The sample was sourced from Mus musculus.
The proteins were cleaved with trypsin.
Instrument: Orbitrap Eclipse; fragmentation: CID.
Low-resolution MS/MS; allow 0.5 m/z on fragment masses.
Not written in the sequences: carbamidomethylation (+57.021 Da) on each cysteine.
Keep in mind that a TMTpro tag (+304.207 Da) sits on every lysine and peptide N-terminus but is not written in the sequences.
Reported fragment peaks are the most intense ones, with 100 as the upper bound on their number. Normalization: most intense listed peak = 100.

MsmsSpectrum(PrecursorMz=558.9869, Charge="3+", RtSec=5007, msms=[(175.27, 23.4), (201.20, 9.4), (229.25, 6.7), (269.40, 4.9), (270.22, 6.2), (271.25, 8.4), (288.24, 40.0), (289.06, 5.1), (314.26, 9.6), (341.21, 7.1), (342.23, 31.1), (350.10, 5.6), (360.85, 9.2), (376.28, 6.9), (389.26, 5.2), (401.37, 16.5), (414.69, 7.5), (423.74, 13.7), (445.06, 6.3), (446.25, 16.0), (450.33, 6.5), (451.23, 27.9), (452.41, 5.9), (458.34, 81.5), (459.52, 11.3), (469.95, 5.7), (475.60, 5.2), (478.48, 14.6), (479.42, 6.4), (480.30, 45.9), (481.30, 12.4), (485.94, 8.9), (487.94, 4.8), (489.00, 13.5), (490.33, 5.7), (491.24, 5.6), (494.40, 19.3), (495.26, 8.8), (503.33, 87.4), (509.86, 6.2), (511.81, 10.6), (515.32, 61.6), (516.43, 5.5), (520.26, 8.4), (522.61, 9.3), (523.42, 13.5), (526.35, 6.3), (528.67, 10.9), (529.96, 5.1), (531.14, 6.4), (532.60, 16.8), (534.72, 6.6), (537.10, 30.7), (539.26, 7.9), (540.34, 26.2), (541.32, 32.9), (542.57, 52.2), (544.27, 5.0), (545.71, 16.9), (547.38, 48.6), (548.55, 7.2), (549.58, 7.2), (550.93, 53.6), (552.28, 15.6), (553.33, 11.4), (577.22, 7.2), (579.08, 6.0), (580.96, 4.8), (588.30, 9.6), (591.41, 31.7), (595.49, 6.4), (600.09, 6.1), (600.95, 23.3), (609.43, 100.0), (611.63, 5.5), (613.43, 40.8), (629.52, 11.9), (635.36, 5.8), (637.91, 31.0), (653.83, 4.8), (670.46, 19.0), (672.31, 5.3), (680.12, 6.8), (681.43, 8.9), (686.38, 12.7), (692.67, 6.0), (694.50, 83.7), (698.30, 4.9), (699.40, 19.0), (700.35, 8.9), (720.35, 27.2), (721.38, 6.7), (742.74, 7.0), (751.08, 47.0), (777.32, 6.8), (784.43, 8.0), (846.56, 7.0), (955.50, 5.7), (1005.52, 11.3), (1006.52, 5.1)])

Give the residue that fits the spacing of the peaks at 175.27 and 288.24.
The separation is 112.97, consistent with leucine or isoleucine (L/I) at residue mass 113.08.

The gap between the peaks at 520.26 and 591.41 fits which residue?
They sit 71.15 apart, and that matches alanine (A) (residue mass 71.04).

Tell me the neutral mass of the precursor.
Take the m/z, subtract 1.00728, multiply what remains by 3, and you get 1673.939 Da.

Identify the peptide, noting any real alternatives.
1. ASGAEGNNIVGLLR (prob. 99%)

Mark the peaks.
[(175.27, "y1"), (201.20, "y3²⁺"), (271.25, "y2-NH3"), (288.24, "y2"), (376.28, "b1"), (401.37, "y3"), (446.25, "b7²⁺"), (458.34, "y4"), (459.52, "y4 iso1"), (478.48, "y9²⁺"), (494.40, "b8-H2O²⁺"), (503.33, "b8²⁺"), (520.26, "b3"), (540.34, "y5-NH3"), (550.93, "b9-H2O²⁺"), (591.41, "b4"), (609.43, "b10²⁺"), (637.91, "b11²⁺"), (670.46, "y6"), (694.50, "b12²⁺"), (720.35, "b5"), (721.38, "b5 iso1"), (751.08, "b13²⁺"), (784.43, "y7"), (955.50, "y9"), (1005.52, "b8"), (1006.52, "b8 iso1")]

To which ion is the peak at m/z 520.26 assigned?
mz=520.26; ion=b3; description=the first 3 residues (ASG), charge 1+

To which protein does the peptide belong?
Hexokinase-4 (Gck, P52792), residues 173 to 186.

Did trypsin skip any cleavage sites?
There are none.